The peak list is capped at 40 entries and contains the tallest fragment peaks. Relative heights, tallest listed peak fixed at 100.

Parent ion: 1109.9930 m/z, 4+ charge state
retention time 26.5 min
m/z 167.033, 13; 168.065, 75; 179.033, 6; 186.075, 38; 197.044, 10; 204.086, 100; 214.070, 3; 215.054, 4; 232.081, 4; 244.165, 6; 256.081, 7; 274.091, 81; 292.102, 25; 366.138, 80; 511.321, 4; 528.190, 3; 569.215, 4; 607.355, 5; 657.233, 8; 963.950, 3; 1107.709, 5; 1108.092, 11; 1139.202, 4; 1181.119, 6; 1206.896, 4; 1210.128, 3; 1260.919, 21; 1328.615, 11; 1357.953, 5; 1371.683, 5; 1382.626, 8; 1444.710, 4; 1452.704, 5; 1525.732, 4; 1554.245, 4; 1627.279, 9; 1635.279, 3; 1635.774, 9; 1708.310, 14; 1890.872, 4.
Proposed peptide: no peptide assigned
Observed mass: 4435.943 Da

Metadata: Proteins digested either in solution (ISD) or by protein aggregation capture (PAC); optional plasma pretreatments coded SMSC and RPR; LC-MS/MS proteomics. Digestion protease: trypsin. Acquired with HCD fragmentation.